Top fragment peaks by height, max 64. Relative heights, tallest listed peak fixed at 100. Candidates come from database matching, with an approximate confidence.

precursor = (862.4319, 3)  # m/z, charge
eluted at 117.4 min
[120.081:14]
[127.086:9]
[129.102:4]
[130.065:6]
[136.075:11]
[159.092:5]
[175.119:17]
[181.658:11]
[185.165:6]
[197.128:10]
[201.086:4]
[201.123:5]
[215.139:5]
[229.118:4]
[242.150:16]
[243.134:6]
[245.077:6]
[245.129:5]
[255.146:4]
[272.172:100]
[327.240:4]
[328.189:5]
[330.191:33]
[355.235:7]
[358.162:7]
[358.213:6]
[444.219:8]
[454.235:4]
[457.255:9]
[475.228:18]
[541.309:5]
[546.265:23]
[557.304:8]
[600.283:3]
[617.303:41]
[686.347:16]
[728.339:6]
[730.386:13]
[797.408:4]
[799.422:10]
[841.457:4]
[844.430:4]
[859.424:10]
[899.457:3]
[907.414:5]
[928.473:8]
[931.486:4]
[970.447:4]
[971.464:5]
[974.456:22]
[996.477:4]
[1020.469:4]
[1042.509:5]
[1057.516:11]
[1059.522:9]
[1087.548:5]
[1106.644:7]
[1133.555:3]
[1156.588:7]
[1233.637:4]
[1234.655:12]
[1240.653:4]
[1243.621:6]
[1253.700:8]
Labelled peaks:
y1	175.119
y2	272.172
y4	444.219
y5	557.304
y6	686.347
y7	799.422
y8	928.473
y9	1057.516
y11	1243.621
b3	242.150
b4	355.235
b5	541.309
b9	1059.522
b10	1156.588
y2-NH3	255.146
b9-NH3	1042.509
a4	327.240
internal-VE-CO	201.123
internal-EI-CO	215.139
internal-VE	229.118
internal-EI	243.134
internal-VEE	358.162
imm F	120.081
imm W	159.092
Top hit: GALIWEFNQPWSVEEIEIGDPR
Assignment confidence: high, 99%
PTMs: none
Elemental formula: C119H173N29O36
Monoisotopic mass: 2584.2598 Da
Precursor mass error: +5.4 ppm
Share of listed intensity explained: 45%
Bonds covered: 14 of 21
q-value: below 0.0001
Protein match: Alcohol dehydrogenase B (adhB, P9WQC7)
Species: Mycobacterium tuberculosis
Neutral mass: 2584.274 Da
Order not shown by the fragments: G1-L3, E6-Q9, S12-V13, G19-D20
Probable second peptide in the scan: LVDYDFTAAMEDELDEIAAGNER (3+, m/z 863.06): b3 328.189, y4 475.228, y5 546.265, y6 617.303, y7 730.386, y8 859.424, y9 974.456

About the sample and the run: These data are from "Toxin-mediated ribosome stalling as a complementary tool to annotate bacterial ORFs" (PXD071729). Taxonomy: Mycobacterium tuberculosis H37Rv. Digested with trypsin. Source instrument: Orbitrap Eclipse.